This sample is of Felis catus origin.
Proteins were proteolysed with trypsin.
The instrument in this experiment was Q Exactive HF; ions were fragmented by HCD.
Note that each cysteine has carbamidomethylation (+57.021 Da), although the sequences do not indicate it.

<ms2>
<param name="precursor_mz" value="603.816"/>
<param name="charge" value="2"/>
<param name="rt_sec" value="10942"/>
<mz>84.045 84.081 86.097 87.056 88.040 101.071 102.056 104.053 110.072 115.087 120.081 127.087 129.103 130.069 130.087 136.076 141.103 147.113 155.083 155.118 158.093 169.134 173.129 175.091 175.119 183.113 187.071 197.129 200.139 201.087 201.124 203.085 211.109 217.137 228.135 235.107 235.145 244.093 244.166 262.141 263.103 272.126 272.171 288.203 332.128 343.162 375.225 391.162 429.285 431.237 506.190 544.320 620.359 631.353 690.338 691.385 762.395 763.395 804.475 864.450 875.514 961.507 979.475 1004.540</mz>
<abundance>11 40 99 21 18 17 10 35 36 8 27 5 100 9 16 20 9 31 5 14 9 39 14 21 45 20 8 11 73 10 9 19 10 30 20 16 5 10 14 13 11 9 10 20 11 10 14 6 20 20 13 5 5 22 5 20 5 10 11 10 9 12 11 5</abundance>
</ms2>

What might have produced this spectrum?
MAEALAQGFIR
Confidence: confident
Not ruled out: none close

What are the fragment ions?
ion	m/z
immonium E-H2O	84.05
immonium L/I	86.10
immonium Q	101.07
immonium E	102.06
immonium M	104.05
immonium F	120.08
y1-NH3	158.09
a2	175.09
y1	175.12
b2	203.09
int(AEA)	272.13
y2	288.20
b3	332.13
y5	620.36
y6	691.39
y7	804.48
y8	875.51
y9	1004.54

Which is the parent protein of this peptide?
Pyrroline-5-carboxylate reductase (PYCR3, A0ABI7VU80), residues 22 to 32.